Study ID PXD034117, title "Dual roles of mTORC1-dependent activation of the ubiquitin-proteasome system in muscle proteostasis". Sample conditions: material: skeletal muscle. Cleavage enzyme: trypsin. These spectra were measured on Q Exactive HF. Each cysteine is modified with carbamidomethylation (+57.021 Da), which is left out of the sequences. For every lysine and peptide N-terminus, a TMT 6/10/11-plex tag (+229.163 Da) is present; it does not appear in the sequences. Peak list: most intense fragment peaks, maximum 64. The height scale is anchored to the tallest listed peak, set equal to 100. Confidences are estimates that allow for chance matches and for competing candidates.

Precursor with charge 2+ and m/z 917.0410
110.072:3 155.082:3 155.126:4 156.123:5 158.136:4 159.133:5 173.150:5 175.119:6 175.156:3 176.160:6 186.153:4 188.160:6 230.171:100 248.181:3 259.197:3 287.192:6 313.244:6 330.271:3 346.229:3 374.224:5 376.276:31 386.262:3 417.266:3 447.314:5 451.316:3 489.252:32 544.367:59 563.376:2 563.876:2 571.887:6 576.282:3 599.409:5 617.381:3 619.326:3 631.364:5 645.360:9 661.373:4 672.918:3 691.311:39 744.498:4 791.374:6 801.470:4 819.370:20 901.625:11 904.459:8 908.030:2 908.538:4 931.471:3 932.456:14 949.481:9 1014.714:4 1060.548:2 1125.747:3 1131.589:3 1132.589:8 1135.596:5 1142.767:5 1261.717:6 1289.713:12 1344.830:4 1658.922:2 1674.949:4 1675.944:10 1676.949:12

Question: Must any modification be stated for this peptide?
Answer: No modification to report.

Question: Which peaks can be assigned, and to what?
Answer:
mz,ion
230.171,tag ion
544.367,y3
691.311,b5
489.252,b3
376.276,y1
819.370,b6
932.456,b7
1289.713,b8
901.625,y4
645.360,b8²⁺
904.459,a7
571.887,y6²⁺
1261.717,a8
287.192,b1
791.374,a6
599.409,int(QLK)
447.314,y2
1142.767,y6
374.224,b2
908.538,prec-H2O²⁺ 13C
1344.830,y8
1014.714,y5
672.918,y8²⁺
259.197,a1
1125.747,y6-NH3
576.282,b4
346.229,a2
908.030,prec-H2O²⁺
563.876,y6-NH3²⁺ 13C
563.376,y6-NH3²⁺

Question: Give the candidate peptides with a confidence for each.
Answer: GSDSDQLKPAK, very high, 99%

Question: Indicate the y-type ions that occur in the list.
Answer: y1, y2, y3, y4, y5, y6 and y8.